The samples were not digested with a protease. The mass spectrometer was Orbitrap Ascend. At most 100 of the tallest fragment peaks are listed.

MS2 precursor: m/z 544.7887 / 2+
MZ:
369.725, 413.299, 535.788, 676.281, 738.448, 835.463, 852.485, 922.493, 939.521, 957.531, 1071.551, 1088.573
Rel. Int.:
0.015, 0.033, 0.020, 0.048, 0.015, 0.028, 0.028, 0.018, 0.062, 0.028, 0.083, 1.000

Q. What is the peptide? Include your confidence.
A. RKKPPMNSM
Estimated confidence: 99%

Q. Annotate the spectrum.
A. y6 at 676.281; b3 at 413.299; b6 at 738.448; b6(2+) at 369.725; b7 at 852.485; b8 at 939.521; b7-NH3 at 835.463; b8-NH3 at 922.493; p-H2O(2+) at 535.788; p at 1088.573

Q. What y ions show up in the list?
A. y6.

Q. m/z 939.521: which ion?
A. m/z: 939.521 | Ion: b8 | Description: the first 8 residues (RKKPPMNS), charge 1+

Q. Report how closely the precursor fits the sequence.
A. The expected m/z is 544.7888, making the error -0.2 ppm.

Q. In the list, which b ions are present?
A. b3, b6, b7 and b8.